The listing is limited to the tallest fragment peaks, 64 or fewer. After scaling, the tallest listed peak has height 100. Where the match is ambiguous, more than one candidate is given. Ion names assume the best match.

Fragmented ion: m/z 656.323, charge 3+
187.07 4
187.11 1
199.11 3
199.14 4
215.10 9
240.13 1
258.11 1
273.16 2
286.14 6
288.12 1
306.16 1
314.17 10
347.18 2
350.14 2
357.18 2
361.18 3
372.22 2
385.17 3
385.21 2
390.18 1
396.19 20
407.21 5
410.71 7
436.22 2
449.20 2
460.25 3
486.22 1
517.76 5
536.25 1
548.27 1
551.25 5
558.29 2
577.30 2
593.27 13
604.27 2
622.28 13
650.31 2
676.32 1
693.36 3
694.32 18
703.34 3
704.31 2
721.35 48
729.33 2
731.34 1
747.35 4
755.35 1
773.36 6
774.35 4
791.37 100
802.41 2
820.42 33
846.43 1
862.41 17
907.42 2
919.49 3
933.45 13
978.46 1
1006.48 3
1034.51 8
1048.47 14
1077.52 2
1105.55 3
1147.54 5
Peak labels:
m/z 306.16: y2 +MR
m/z 407.21: y3 +T
m/z 536.25: y4 +E
m/z 593.27: y5 +G
m/z 694.32: y6 +T
m/z 791.37: y7 +P
m/z 396.19: y7++
m/z 862.41: y8 +A
m/z 933.45: y9 +A
m/z 1048.47: y10 +D
m/z 1147.54: y11 +V
m/z 273.16: b3 +SGK
m/z 436.22: b4 +Y
m/z 551.25: b5 +D
m/z 622.28: b6 +A
m/z 721.35: b7 +V
m/z 361.18: b7++
m/z 820.42: b8 +V
m/z 410.71: b8++
m/z 919.49: b9 +V
m/z 460.25: b9++
m/z 1034.51: b10 +D
m/z 517.76: b10++
m/z 1105.55: b11 +A
m/z 390.18: y3-NH3
m/z 773.36: y7-H2O
m/z 774.35: y7-NH3
m/z 604.27: b6-H2O
m/z 703.34: b7-H2O
m/z 802.41: b8-H2O
m/z 693.36: a7
m/z 187.07: internal DA
m/z 187.11: internal VD-CO
m/z 199.11: internal PT
m/z 199.14: internal VV
m/z 215.10: internal VD
m/z 240.13: internal AAP
m/z 258.11: internal DAA
m/z 286.14: internal DAV
m/z 288.12: internal TGE
m/z 314.17: internal VVD
m/z 350.14: internal YDA
m/z 357.18: internal VDAA
m/z 385.17: internal PTGE
m/z 385.21: internal DAVV
m/z 449.20: internal YDAV
m/z 486.22: internal PTGET
Candidates:
- SGKYDAVVVDAAPTGETMR, probability 0.99
Modifications: none; Calculated monoisotopic mass: 1965.9466 Da; From protein: arsenite-transporting ATPase (CT1939, Q8KB52); Location: 122-140; Taxon: Chlorobaculum tepidum

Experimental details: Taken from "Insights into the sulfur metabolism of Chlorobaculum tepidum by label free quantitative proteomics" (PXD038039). The sample material stems from Chlorobaculum tepidum TLS. Conditions of this sample: material: extracellular sulfur globules; time: 40 hours post incubation. Enzymatic digestion was performed using trypsin. Fragmented by HCD.